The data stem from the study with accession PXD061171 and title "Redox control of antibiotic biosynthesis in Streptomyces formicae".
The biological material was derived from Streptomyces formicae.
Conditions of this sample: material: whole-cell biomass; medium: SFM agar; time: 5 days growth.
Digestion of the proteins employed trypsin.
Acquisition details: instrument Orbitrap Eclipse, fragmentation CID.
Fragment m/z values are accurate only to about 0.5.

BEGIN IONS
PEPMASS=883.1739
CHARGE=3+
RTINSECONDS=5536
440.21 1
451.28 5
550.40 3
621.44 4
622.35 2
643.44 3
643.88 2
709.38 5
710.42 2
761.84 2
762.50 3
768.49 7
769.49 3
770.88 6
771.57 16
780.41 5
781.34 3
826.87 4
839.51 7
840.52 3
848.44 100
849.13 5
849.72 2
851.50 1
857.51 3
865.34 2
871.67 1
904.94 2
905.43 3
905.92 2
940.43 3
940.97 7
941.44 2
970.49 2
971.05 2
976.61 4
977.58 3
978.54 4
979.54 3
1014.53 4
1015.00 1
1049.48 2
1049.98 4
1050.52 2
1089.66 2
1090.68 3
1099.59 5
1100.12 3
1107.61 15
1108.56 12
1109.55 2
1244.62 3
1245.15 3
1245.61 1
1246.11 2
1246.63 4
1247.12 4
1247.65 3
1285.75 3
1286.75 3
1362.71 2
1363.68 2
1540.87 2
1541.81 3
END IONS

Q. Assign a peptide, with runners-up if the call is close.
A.
#1 (tmtpro)-AAFDAVVEPGTPVLHAFAVK(tmtpro) (near certain, 99%)

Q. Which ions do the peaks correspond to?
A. 451.28 y1 | 550.40 y2 | 621.44 y3 | 768.49 y4 | 839.51 y5 | 976.61 y6 | 1285.75 y9 | 643.44 y9++ | 709.38 b4 | 780.41 b5 | 978.54 b7 | 1107.61 b8 | 1362.71 b11 | 940.43 b16++ | 622.35 y3 iso1 | 710.42 b4 iso1 | 769.49 y4 iso1 | 781.34 b5 iso1 | 840.52 y5 iso1 | 977.58 y6 iso1 | 979.54 b7 iso1 | 1108.56 b8 iso1 | 1286.75 y9 iso1